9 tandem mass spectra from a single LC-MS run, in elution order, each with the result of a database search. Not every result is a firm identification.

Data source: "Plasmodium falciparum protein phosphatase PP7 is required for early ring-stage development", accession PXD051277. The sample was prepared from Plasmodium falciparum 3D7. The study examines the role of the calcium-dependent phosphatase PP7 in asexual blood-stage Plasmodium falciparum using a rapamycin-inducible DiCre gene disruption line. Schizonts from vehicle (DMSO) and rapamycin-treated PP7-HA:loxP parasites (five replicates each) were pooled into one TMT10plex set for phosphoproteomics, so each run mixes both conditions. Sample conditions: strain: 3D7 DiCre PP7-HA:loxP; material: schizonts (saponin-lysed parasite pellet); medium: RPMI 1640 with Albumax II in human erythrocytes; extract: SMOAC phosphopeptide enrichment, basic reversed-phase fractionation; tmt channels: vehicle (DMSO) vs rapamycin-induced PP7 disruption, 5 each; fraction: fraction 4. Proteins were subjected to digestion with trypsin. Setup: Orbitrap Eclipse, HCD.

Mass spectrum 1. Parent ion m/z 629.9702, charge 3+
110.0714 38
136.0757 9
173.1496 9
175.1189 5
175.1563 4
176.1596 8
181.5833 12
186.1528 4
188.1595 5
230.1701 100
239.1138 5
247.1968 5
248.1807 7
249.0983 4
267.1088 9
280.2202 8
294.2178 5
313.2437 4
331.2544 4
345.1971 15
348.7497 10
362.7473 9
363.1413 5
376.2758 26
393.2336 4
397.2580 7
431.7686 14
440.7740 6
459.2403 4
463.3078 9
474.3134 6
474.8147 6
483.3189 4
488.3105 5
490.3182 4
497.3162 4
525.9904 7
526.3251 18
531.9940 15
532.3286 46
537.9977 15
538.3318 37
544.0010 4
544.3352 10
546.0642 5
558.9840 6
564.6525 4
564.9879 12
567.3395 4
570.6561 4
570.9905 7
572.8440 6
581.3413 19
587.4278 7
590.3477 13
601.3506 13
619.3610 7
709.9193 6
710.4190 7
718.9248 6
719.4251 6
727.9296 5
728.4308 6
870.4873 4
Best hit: [TMT6plex]-K[TMT6plex]HS[Phospho]SIS[Phospho]S[Phospho]SK[TMT6plex]
Confidence: 75%
Next best: [TMT6plex]-K[TMT6plex]HS[Phospho]S[Phospho]ISS[Phospho]SK[TMT6plex] [15%]; [TMT6plex]-K[TMT6plex]HS[Phospho]SIS[Phospho]SS[Phospho]K[TMT6plex] [5%]
Precursor neutral mass: 1886.889 Da
Ions assigned for the first candidate: immonium H at 110.0714 | whole tag at 230.1701 | b1++ at 294.2178 | b2++ at 362.7473 | y1 at 376.2758 | b3-H3PO4++ at 397.2580 | b4-H3PO4++ at 440.7740 | y2 at 463.3078 | b5-H3PO4++ at 497.3162 | y3-H3PO4 at 532.3286 | b1 at 587.4278

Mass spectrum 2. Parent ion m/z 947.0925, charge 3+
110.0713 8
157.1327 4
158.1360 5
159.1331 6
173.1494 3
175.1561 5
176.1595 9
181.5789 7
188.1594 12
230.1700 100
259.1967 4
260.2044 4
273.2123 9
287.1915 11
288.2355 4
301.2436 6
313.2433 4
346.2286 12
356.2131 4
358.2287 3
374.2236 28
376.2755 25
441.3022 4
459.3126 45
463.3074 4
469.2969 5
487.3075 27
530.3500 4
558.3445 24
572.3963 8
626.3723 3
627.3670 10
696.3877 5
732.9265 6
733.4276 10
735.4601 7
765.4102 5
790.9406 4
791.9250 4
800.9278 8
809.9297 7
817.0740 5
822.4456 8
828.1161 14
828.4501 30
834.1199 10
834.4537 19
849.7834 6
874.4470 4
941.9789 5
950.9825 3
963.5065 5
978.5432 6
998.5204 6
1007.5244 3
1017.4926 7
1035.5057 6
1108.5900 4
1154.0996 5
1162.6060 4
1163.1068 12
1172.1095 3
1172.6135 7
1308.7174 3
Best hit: [TMT6plex]-GSIAS[Phospho]S[Phospho]S[Phospho]HDK[TMT6plex]ENEYIM[Oxidation]K[TMT6plex]
Confidence: 30%
Next best: [TMT6plex]-GSIAS[Phospho]S[Phospho]SHDK[TMT6plex]ENEY[Phospho]IM[Oxidation]K[TMT6plex] [20%]; [TMT6plex]-GSIAS[Phospho]SS[Phospho]HDK[TMT6plex]ENEY[Phospho]IM[Oxidation]K[TMT6plex] [20%]; [TMT6plex]-GSIASS[Phospho]S[Phospho]HDK[TMT6plex]ENEY[Phospho]IM[Oxidation]K[TMT6plex] [10%]
Precursor neutral mass: 2838.256 Da
Ions assigned for the first candidate: immonium H at 110.0713 | whole tag at 230.1700 | a1 at 259.1967 | b1 at 287.1915 | a2 at 346.2286 | b2-H2O at 356.2131 | b2 at 374.2236 | y1 at 376.2755 | a3 at 459.3126 | b3-H2O at 469.2969 | b3 at 487.3075 | a4 at 530.3500 | b4 at 558.3445 | y3-CH4SO at 572.3963 | b5-H3PO4 at 627.3670 | y4-CH4SO at 735.4601 | y9++ at 822.4456 | y6-CH4SO at 978.5432

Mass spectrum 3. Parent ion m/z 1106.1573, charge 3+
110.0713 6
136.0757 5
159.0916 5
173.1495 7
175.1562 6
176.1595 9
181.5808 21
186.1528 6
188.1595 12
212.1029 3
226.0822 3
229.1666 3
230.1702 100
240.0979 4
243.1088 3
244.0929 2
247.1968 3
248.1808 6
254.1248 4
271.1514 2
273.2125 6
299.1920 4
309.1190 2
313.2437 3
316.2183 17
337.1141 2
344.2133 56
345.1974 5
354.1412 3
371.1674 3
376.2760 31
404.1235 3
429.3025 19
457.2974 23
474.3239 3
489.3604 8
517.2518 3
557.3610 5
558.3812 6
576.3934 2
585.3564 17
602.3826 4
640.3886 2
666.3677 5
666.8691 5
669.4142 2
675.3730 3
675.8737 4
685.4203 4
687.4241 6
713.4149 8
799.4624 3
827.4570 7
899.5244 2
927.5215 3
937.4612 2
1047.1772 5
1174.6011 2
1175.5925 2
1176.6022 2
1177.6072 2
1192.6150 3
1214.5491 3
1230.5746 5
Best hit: [TMT6plex]-NIQQNQC[Carbamidomethyl]DQWEDNRYT[Phospho]QES[Phospho]IK[TMT6plex] at M+1
Confidence: 35%
Next best: [TMT6plex]-NIQQNQC[Carbamidomethyl]DQWEDNRY[Phospho]TQES[Phospho]IK[TMT6plex] at M+1 [30%]; [TMT6plex]-NIQQNQC[Carbamidomethyl]DQWEDNRY[Phospho]T[Phospho]QESIK[TMT6plex] at M+1 [25%]
Precursor neutral mass: 3315.450 Da (M+1 peak)
Ions assigned for the first candidate: immonium Y at 136.0757 | immonium W at 159.0916 | whole tag at 230.1702 | QN internal at 243.1088 | DQ internal at 244.0929 | NR internal at 271.1514 | a1 at 316.2183 | b1 at 344.2133 | QQN internal at 371.1674 | y1 at 376.2760 | QC[Carbamidomethyl]D internal at 404.1235 | a2 at 429.3025 | b2 at 457.2974 | y2 at 489.3604 | a3 at 557.3610 | y3-H3PO4 at 558.3812 | b3 at 585.3564 | a4 at 685.4203 | y4-H3PO4 at 687.4241 | b4 at 713.4149 | a5 at 799.4624 | b5 at 827.4570 | b8 at 1230.5746

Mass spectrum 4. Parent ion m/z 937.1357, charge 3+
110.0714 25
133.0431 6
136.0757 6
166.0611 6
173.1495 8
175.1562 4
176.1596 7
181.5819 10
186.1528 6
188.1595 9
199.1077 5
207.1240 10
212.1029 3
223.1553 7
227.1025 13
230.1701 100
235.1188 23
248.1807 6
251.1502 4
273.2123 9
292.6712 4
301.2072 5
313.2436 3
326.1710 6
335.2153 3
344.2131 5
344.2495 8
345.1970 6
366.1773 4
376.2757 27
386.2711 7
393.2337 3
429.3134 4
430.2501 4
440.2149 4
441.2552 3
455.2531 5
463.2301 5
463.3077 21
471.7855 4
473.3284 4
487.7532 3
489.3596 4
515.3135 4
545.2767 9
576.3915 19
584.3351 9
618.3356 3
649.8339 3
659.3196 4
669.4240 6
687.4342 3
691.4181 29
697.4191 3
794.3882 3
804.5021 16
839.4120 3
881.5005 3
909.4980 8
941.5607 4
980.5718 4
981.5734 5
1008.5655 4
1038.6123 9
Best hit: [TMT6plex]-RES[Phospho]IM[Oxidation]EVPEVNC[Carbamidomethyl]PHIDISK[TMT6plex] at M+2
Confidence: 99%
Backbone bonds with an ion: 9 of 18
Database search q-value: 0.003
Precursor neutral mass: 2808.385 Da (M+2 peak)
Ions assigned: immonium H at 110.0714 | immonium C(cam) at 133.0431 | y2-H2O++ at 223.1553 | whole tag at 230.1701 | b3-H3PO4++ at 292.6712 | EVP internal at 326.1710 | HID internal at 366.1773 | y1 at 376.2757 | b1 at 386.2711 | PEVN internal at 440.2149 | PHID internal at 463.2301 | y2 at 463.3077 | b2 at 515.3135 | y3 at 576.3915 | b3-H3PO4 at 584.3351 | b9-H3PO4++ at 649.8339 | y4 at 691.4181 | b4-H3PO4 at 697.4191 | y5 at 804.5021 | y6 at 941.5607 | y7 at 1038.6123

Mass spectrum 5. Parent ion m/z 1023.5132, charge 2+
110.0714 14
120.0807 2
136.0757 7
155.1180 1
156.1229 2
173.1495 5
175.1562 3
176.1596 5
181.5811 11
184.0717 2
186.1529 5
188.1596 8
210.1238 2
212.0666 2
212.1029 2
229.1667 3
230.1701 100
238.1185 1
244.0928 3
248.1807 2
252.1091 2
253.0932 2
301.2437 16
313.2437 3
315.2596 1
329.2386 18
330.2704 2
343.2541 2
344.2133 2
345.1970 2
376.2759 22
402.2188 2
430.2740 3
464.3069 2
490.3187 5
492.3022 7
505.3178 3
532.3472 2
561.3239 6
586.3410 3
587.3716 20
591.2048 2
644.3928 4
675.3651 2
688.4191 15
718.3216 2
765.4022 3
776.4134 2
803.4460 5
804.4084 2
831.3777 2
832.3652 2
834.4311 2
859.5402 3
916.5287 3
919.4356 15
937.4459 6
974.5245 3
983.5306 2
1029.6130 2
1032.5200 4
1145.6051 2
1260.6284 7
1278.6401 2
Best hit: [TMT6plex]-VYS[Phospho]NEN[Deamidated]IIDTPNK[TMT6plex]
Confidence: 90%
Backbone bonds with an ion: 9 of 12
Precursor neutral mass: 2045.012 Da
Ions assigned: immonium Y at 136.0757 | PN internal at 212.1029 | whole tag at 230.1701 | NE internal at 244.0928 | a1 at 301.2437 | b1 at 329.2386 | y1 at 376.2759 | a2 at 464.3069 | y2 at 490.3187 | b2 at 492.3022 | b3-H3PO4 at 561.3239 | y3 at 587.3716 | b4-H3PO4 at 675.3651 | y4 at 688.4191 | y5 at 803.4460 | b5-H3PO4 at 804.4084 | y6 at 916.5287 | b6-H3PO4 at 919.4356 | p-H3PO4++ at 974.5245 | y7 at 1029.6130 | b7-H3PO4 at 1032.5200 | b8-H3PO4 at 1145.6051 | b9-H3PO4 at 1260.6284

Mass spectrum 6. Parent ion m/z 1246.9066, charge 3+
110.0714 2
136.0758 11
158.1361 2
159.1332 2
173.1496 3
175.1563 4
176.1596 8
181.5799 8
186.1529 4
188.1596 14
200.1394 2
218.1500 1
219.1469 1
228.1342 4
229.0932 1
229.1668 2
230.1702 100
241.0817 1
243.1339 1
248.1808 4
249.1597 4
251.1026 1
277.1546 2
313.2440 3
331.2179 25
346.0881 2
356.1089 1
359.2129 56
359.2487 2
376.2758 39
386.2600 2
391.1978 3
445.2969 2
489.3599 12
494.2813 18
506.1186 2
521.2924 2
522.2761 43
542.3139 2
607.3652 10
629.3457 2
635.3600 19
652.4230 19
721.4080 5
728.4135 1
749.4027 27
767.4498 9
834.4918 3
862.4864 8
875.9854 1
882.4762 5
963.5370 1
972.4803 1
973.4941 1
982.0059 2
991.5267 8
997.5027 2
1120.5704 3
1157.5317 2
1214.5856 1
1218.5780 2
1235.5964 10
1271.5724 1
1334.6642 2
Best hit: [TMT6plex]-EYINLEEDVS[Phospho]K[TMT6plex]SDEYNNC[Carbamidomethyl]DDDYIK[TMT6plex] at M+1
Confidence: 50%
Next best: [TMT6plex]-EYINLEEDVSK[TMT6plex]S[Phospho]DEYNNC[Carbamidomethyl]DDDYIK[TMT6plex] at M+1 [40%]; [TMT6plex]-EYINLEEDVSK[TMT6plex]SDEY[Phospho]NNC[Carbamidomethyl]DDDYIK[TMT6plex] at M+1 [5%]
Precursor neutral mass: 3737.698 Da (M+1 peak)
Ions assigned for the first candidate: immonium Y at 136.0758 | IN-CO internal at 200.1394 | IN internal at 228.1342 | NN internal at 229.0932 | whole tag at 230.1702 | LE internal at 243.1339 | YI-CO internal at 249.1597 | YI internal at 277.1546 | a1 at 331.2179 | DDD internal at 346.0881 | b1 at 359.2129 | y1-NH3 at 359.2487 | y1 at 376.2758 | YIN internal at 391.1978 | K[TMT6plex]S internal at 445.2969 | y2 at 489.3599 | a2 at 494.2813 | C[Carbamidomethyl]DDD internal at 506.1186 | b2 at 522.2761 | a3 at 607.3652 | b3 at 635.3600 | y3 at 652.4230 | a4 at 721.4080 | b4 at 749.4027 | y4 at 767.4498 | a5 at 834.4918 | b5 at 862.4864 | y5 at 882.4762 | a6 at 963.5370 | b13-H3PO4++ at 982.0059 | b6 at 991.5267 | y6 at 997.5027 | b7 at 1120.5704 | y7 at 1157.5317 | b8-NH3 at 1218.5780 | b8 at 1235.5964 | y8 at 1271.5724 | b9 at 1334.6642

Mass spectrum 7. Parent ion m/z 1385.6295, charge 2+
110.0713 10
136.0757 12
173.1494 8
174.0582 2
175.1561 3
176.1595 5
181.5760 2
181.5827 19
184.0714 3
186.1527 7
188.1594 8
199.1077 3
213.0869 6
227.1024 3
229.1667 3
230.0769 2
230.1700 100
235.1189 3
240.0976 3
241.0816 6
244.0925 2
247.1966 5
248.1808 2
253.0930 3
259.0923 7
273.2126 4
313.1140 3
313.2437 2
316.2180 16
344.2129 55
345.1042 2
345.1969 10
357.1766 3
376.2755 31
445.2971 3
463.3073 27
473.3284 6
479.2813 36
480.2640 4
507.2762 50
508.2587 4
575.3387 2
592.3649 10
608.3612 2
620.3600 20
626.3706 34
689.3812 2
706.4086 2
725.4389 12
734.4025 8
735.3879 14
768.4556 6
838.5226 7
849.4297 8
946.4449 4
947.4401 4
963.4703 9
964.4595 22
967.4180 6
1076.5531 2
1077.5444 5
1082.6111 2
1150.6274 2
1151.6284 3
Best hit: [TMT6plex]-NYIN[Deamidated]NDLY[Phospho]S[Phospho]NSNELVYSK[TMT6plex] at M+1
Confidence: 55%
Next best: [TMT6plex]-NYINN[Deamidated]DLY[Phospho]S[Phospho]NSNELVYSK[TMT6plex] at M+1 [35%]
Precursor neutral mass: 2769.244 Da (M+1 peak)
Ions assigned for the first candidate: immonium Y at 136.0757 | N[Deamidated]N internal at 230.0769 | whole tag at 230.1700 | NE internal at 244.0925 | a1 at 316.2180 | b1 at 344.2129 | N[Deamidated]ND internal at 345.1042 | NEL internal at 357.1766 | y1 at 376.2755 | y2-H2O at 445.2971 | y2 at 463.3073 | a2 at 479.2813 | b2 at 507.2762 | a3 at 592.3649 | y3-H2O at 608.3612 | b3 at 620.3600 | y3 at 626.3706 | y4 at 725.4389 | b4 at 735.3879 | y5 at 838.5226 | b5 at 849.4297 | b6-H2O at 946.4449 | b6-H2O M+1 at 947.4401 | b6 at 964.4595 | b7 at 1077.5444 | y8-H2O at 1150.6274 | y8-H2O M+1 at 1151.6284

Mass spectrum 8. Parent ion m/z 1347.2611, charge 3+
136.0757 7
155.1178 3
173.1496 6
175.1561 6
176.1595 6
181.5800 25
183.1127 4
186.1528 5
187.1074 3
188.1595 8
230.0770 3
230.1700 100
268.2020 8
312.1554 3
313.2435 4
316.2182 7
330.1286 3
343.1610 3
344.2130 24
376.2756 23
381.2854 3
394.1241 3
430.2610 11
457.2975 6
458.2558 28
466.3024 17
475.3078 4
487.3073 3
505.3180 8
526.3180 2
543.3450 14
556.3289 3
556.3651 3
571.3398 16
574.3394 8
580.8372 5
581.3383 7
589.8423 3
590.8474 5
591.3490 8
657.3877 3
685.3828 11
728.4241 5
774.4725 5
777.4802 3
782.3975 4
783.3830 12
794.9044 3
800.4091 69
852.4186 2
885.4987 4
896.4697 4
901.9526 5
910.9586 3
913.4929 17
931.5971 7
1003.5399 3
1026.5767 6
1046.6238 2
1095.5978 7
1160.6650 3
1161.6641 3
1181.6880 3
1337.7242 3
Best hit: [TMT6plex]-NNLNDLLS[Phospho]LEYDDVDVDS[Phospho]NEDNDK[TMT6plex]S[Phospho]EK[TMT6plex]
Confidence: 65%
Next best: [TMT6plex]-NNLNDLLS[Phospho]LEY[Phospho]DDVDVDSNEDNDK[TMT6plex]S[Phospho]EK[TMT6plex] [30%]
Precursor neutral mass: 4038.761 Da
Ions assigned for the first candidate: immonium Y at 136.0757 | ND internal at 230.0770 | whole tag at 230.1700 | a1 at 316.2182 | DDV internal at 330.1286 | LND internal at 343.1610 | b1 at 344.2130 | y1 at 376.2756 | YDD internal at 394.1241 | a2 at 430.2610 | b2 at 458.2558 | y4-H3PO4++ at 466.3024 | y2-H2O at 487.3073 | y2 at 505.3180 | a3 at 543.3450 | b3 at 571.3398 | y3-H3PO4 at 574.3394 | y6-H3PO4++ at 580.8372 | y6-H3PO4++ M+1 at 581.3383 | a4 at 657.3877 | b4 at 685.3828 | b5-H2O at 782.3975 | b5-NH3 at 783.3830 | b5 at 800.4091 | a6 at 885.4987 | b6-NH3 at 896.4697 | b6 at 913.4929 | y4-H3PO4 at 931.5971 | b7 at 1026.5767 | y5-H3PO4 at 1046.6238 | b8-H3PO4 at 1095.5978 | y6-H3PO4 at 1160.6650 | y6-H3PO4 M+1 at 1161.6641 | b10-H3PO4 at 1337.7242

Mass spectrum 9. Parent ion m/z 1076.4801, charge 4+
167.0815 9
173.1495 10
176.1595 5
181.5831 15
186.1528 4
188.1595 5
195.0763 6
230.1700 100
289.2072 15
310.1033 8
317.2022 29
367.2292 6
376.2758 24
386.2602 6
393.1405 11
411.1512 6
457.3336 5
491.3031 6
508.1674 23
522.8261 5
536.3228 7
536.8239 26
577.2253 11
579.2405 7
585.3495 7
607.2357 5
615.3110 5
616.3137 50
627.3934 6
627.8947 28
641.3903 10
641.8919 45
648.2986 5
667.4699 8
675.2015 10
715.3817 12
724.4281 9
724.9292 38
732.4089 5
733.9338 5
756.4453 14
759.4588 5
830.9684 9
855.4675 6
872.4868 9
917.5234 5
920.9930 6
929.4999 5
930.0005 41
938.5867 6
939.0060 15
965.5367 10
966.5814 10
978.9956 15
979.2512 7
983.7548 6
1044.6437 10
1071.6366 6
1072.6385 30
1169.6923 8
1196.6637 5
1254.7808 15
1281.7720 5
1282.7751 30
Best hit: [TMT6plex]-HNFLNLIDQS[Phospho]RES[Phospho]S[Phospho]FLDEK[TMT6plex]DDS[Phospho]LTNDDK[TMT6plex]
Confidence: 20%
Next best: [TMT6plex]-HNFLNLIDQS[Phospho]RESS[Phospho]FLDEK[TMT6plex]DDS[Phospho]LT[Phospho]NDDK[TMT6plex] [10%]; [TMT6plex]-HNFLNLIDQSRES[Phospho]S[Phospho]FLDEK[TMT6plex]DDS[Phospho]LT[Phospho]NDDK[TMT6plex] [10%]; [TMT6plex]-HNFLNLIDQS[Phospho]RES[Phospho]SFLDEK[TMT6plex]DDS[Phospho]LT[Phospho]NDDK[TMT6plex] [10%]
Precursor neutral mass: 4301.891 Da
Ions assigned for the first candidate: whole tag at 230.1700 | b1 at 367.2292 | y1 at 376.2758 | y2 at 491.3031 | b5 at 855.4675 | b8 at 1196.6637